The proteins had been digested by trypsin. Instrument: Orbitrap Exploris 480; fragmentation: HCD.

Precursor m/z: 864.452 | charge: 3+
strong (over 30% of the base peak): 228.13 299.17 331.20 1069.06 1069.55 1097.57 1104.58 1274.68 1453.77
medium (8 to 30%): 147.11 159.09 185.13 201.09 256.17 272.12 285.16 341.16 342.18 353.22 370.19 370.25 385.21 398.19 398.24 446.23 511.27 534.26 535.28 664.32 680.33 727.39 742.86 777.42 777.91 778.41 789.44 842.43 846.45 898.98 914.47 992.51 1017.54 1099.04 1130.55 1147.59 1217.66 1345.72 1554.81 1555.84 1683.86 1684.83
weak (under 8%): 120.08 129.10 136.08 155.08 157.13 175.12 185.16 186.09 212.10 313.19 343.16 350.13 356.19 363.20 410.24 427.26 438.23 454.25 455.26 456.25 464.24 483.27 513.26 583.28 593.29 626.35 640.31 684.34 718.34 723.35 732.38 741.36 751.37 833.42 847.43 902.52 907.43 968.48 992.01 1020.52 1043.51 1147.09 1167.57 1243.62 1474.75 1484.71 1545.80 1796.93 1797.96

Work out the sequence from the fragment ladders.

The 3+ precursor ion, m/z 864.452, has neutral mass 2590.334 Da.

From a start of water plus a proton (19.018), the y ions read from the C-terminal end:
y1 175.12: +156.10 = R
y3 363.20: +188.08 = a gap that could be G + M, or S + T
y4 464.24: +101.04 = T
y5 535.28: +71.04 = A
y6 664.32: +129.04 = E
y7 777.42: +113.10 = L/I
y8 914.47: +137.05 = H
y9 1043.51: +129.04 = E
y10 1130.55: +87.04 = S
y11 1243.62: +113.07 = L/I
y13 1453.77: +210.15 = a gap that could be L/I + P
y14 1554.81: +101.04 = T
y15 1683.86: +129.05 = E
y16 1796.93: +113.07 = L/I
The gap from the last y ion to the whole peptide (MH+) is 794.41, which corresponds to a gap of unknown composition

b series read N-terminus first; origin at a proton (1.007):
b2 228.13: +227.12 = a gap that could be A + R, or L/I + N, or Q + V
b3 299.17: +71.04 = A
b4 398.24: +99.07 = V
b5 455.26: +57.02 = G

Between the cleavages of b 455.26 and y 1796.93, by the precursor mass: 340.16 = a gap of unknown composition

Putting the steps together: [227.12]AVG[340.16]LET[210.15]LSEHLEAT[188.08]R. This is not a full sequence. Each L may be isoleucine.

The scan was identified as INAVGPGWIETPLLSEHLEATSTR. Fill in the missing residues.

227.12: IN, 227.127 by calculation
340.16: PGW, 340.154 by calculation
210.15: PL, 210.137 by calculation
188.08: ST, 188.080 by calculation
Whole peptide: calculated 2590.339 Da, measured 2590.334.

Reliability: confident
Labelled peaks: 155.08 is GP internal | 159.09 is imm W | 175.12 is y1 | 186.09 is NA internal | 201.09 is EA internal | 212.10 is GPG internal | 228.13 is b2 | 285.16 is NAV internal | 299.17 is b3 | 341.16 is PGW internal | 342.18 is NAVG internal | 363.20 is y3 | 370.25 is a4 | 398.19 is GPGW internal | 398.24 is b4 | 438.23 is b5-NH3 | 454.25 is PGWI internal | 455.26 is b5 | 464.24 is y4 | 513.26 is y9-H2O²⁺ | 535.28 is y5 | 583.28 is PGWIE internal | 664.32 is y6 | 684.34 is PGWIET internal | 727.39 is y13²⁺ | 777.42 is y7 | 777.91 is y14²⁺ | 778.41 is y14²⁺ 13C | 833.42 is y15-H2O²⁺ | 842.43 is y15²⁺ | 898.98 is y16²⁺ | 914.47 is y8 | 992.01 is y17²⁺ | 992.51 is y17²⁺ 13C | 1020.52 is y18²⁺ | 1043.51 is y9 | 1069.06 is y19²⁺ | 1097.57 is y20²⁺ | 1130.55 is y10 | 1147.09 is y21²⁺ | 1147.59 is y21²⁺ 13C | 1243.62 is y11 | 1453.77 is y13 | 1554.81 is y14 | 1683.86 is y15 | 1796.93 is y16